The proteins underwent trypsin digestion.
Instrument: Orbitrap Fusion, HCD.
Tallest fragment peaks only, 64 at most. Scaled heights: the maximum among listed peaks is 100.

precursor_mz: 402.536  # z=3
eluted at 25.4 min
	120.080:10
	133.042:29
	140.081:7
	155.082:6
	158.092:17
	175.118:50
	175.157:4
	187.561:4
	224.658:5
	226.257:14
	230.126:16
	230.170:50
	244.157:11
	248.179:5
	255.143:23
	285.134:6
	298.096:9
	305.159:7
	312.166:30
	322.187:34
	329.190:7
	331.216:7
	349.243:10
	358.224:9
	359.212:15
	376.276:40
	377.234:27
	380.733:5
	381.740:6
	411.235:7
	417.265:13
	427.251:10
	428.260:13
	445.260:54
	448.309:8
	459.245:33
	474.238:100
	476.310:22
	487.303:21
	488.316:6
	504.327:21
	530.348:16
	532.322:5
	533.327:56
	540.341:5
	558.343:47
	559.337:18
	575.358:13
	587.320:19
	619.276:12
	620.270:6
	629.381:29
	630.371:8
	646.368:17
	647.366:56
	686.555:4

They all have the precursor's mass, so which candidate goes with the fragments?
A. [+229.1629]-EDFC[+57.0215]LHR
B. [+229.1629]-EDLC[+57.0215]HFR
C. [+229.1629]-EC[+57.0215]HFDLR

Final answer: B, [+229.1629]-EDLC[+57.0215]HFR. Ion types: b and y; matched: 3 for A, 8 for B and 2 for C.

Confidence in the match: confident
Assigned peaks: y1 +R = 175.118; y2 +F = 322.187; y3 +H = 459.245; y3++ = 230.126; y4 +C[+57.0215] = 619.276; b1 +[+229.1629]-E = 359.212; b2 +D = 474.238; b3 +L = 587.320; y1-NH3 = 158.092; y2-NH3 = 305.159; a1 = 331.216; F immonium = 120.080; C(cam) immonium = 133.042; cleaved tag = 230.170